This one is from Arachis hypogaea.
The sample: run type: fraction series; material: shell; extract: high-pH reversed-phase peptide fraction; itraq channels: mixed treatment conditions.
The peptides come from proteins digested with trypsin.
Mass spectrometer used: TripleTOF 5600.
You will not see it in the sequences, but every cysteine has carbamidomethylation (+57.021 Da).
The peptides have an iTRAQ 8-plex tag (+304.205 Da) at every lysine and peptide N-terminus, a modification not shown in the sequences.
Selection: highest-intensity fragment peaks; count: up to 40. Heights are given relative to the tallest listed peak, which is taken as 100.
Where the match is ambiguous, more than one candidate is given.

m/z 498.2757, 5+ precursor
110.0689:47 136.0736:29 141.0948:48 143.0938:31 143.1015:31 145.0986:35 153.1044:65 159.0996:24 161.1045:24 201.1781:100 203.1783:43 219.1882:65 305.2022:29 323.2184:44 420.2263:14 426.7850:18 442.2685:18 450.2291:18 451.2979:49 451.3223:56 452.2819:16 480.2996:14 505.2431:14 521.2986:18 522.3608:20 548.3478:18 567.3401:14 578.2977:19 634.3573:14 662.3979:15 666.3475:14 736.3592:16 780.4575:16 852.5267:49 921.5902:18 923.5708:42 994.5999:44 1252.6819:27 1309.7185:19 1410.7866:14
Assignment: KDAAEEGETPAEEAK (99%)
Modified residues: only the fixed ones; Chemical formula: C85[13C]21H175N26[15N]3O38; Error: +6.1 ppm; Intensity explained: 22%; Bond coverage: 7 of 14; Observed mass: 2486.342 Da
What each peak is: [(451.32, "y1"), (522.36, "y2"), (634.36, "y3-NH3"), (852.53, "b2"), (923.57, "b3"), (994.60, "b4"), (1252.68, "b6"), (1309.72, "b7")]